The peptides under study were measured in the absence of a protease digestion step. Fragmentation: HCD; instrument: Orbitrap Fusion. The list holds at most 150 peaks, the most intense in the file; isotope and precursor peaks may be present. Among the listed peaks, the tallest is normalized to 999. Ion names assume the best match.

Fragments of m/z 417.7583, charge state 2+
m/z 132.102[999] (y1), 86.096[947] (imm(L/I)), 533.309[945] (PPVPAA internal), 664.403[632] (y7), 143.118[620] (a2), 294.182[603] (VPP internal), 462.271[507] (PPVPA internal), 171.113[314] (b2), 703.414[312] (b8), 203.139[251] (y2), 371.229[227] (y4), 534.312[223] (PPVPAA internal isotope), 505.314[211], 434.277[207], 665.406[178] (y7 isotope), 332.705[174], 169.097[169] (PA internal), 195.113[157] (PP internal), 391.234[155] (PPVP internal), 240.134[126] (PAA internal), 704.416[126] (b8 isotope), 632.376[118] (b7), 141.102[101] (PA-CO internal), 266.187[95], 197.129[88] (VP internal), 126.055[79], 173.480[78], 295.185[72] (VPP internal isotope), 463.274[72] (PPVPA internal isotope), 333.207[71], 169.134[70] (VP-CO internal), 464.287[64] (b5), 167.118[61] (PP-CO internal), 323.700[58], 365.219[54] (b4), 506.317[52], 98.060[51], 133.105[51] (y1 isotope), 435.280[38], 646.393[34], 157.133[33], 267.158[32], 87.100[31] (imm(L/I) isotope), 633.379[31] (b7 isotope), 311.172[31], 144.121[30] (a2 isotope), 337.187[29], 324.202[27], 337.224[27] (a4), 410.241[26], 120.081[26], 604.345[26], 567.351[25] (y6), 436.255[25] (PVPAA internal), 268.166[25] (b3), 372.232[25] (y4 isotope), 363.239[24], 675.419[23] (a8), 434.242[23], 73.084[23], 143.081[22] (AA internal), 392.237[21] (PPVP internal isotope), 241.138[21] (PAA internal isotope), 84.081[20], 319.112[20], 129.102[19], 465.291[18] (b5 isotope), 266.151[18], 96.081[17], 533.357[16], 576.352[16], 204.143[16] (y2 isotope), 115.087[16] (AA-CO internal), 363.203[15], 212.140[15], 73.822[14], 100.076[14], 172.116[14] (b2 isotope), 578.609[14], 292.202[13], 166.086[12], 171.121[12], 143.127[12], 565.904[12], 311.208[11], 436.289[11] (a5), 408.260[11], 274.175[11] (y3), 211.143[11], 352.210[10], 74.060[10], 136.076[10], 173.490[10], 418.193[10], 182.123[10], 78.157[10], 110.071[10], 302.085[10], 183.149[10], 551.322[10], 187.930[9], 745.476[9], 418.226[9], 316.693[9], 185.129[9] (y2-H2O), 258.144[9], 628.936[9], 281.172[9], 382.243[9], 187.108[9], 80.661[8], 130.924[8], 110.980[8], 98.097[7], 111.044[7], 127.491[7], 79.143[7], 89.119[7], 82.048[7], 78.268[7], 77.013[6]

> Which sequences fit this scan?
AVPPVPAAL, probability 99%

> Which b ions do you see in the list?
b2, b3, b4, b5, b7 and b8.

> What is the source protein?
Zinc finger CCCH domain-containing protein 4 (ZC3H4, Q9UPT8), residues 994 to 1002.

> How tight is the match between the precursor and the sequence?
The deviation from the calculated m/z of 417.7578 is +1.1 ppm.